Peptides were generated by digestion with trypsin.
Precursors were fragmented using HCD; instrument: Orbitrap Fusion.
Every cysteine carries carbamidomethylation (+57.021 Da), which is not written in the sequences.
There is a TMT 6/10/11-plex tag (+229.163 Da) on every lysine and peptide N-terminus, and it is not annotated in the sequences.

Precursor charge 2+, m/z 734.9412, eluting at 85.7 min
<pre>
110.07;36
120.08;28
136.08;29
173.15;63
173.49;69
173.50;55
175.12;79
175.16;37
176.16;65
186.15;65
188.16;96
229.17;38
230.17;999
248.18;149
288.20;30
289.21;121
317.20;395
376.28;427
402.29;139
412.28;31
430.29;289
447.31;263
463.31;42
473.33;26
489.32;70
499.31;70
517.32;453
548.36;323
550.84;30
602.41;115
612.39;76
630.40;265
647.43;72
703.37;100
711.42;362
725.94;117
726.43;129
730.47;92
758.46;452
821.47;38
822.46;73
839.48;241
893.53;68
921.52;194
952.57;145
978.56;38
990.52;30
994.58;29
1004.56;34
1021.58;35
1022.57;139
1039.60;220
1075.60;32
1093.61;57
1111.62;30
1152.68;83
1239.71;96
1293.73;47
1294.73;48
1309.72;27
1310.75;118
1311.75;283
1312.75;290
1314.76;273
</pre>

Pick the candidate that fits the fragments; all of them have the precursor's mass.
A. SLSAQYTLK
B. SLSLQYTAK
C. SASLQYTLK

Final answer: B, SLSLQYTAK. Looking at matched b and y ions, we get 8 for A, 16 for B and 4 for C.

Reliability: 99%
Matched peaks: 136.08 immonium Y | 230.17 tag ion | 289.21 a1+ | 317.20 b1+ | 376.28 y1+ | 402.29 a2+ | 412.28 b2-H2O+ | 430.29 b2+ | 447.31 y2+ | 489.32 a3+ | 499.31 b3-H2O+ | 517.32 b3+ | 548.36 y3+ | 602.41 a4+ | 612.39 b4-H2O+ | 630.40 b4+ | 711.42 y4+ | 725.94 p-H2O++ | 726.43 p-NH3++ | 730.47 a5+ | 758.46 b5+ | 821.47 y5-H2O+ | 822.46 y5-NH3+ | 839.48 y5+ | 893.53 a6+ | 921.52 b6+ | 952.57 y6+ | 994.58 a7+ | 1004.56 b7-H2O+ | 1021.58 y7-H2O+ | 1022.57 b7+ | 1039.60 y7+ | 1075.60 b8-H2O+ | 1093.61 b8+ | 1152.68 y8+